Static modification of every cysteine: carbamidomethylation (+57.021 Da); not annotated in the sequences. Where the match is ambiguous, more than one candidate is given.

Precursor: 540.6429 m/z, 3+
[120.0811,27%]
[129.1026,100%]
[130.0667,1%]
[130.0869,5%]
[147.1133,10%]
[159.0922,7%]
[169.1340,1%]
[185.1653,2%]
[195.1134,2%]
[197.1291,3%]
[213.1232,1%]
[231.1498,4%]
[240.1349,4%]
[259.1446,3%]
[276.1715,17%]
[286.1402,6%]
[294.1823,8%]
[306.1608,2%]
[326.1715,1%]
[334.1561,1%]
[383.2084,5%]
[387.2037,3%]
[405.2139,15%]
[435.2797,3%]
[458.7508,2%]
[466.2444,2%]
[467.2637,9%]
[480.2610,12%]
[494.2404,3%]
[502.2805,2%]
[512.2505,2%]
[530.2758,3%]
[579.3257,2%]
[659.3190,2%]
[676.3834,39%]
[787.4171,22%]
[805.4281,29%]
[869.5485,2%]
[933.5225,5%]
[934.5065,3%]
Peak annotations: 147.1133 -> y1 +K; 129.1026 -> y1-H2O; 130.0869 -> y1-NH3; 467.2637 -> y4-NH3
Rank 1: APLILALSENNLSHK
Certainty: possible, 60%
Other contenders: M[Oxidation]LQGLAKFHGKVFK (unlikely, 5%)
Precursor neutral mass: 1618.907 Da

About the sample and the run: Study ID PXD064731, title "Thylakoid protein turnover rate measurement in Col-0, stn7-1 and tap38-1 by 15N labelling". The sample was sourced from Arabidopsis thaliana. The sample: strain: Col-0; genotype: wild type; treatment: 15N metabolic labelling. Protein cleavage by trypsin. MS2 spectra: HCD, acquired on Orbitrap Exploris 240.